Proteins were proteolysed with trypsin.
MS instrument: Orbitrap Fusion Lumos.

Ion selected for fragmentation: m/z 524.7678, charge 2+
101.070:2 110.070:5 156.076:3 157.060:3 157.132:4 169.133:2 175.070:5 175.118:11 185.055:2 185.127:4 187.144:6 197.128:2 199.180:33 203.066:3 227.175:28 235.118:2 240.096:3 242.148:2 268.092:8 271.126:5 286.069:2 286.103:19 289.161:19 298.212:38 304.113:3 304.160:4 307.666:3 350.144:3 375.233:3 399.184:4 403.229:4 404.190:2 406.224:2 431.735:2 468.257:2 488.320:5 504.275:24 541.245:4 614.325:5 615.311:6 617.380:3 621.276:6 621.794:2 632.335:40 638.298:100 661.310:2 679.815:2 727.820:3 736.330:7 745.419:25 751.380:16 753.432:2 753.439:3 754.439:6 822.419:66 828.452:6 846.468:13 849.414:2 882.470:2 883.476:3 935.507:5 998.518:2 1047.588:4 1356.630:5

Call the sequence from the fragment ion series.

For the precursor at m/z 524.7678 in charge state 2+, the neutral mass is 1047.521 Da.

In the y series, reading runs from the C-terminus and begins at water plus a proton (19.018):
y1 175.118: +156.100 = R
y2 304.160: +129.042 = E
y3 403.229: +99.069 = V
y4 504.275: +101.046 = T
y5 632.335: +128.060 = Q
y6 745.419: +113.084 = L/I
y7 846.468: +101.049 = T
From the last y ion to the whole peptide (MH+): 202.06 = a mass that would fit A + M, or D + S

The b series goes from the N-terminus, and its starting value is a proton (1.007):
b2 203.066: +202.059 = a mass that would fit A + M, or D + S
b3 304.113: +101.047 = T

Combined: (202.059 Da)TLQTVER. These steps give only the mass of each gap. Any L could be I.

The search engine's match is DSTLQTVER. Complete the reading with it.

202.059 Da is DS, whose residues add up to 202.059.
Peptide mass: 1047.520 Da (calculated).

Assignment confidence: confident, 99%
What each peak is:
* 101.070 = immonium Q
* 175.070 = a_2
* 175.118 = y_1
* 185.055 = b_2-H2O
* 203.066 = b_2
* 286.103 = b_3-H2O
* 304.113 = b_3
* 304.160 = y_2
* 307.666 = y_5-H2O^2+
* 399.184 = b_4-H2O
* 403.229 = y_3
* 504.275 = y_4
* 614.325 = y_5-H2O
* 615.311 = y_5-NH3
* 632.335 = y_5
* 745.419 = y_6
* 828.452 = y_7-H2O
* 846.468 = y_7
Probable second peptide in the scan: IIALPHDNR, charge 2, m/z 524.80; its peaks: b_2 227.175, y_2 289.161, b_3 298.212, y_3 404.190, y_4 541.245, y_5 638.298, y_6 751.380, y_7 822.419, y_8 935.507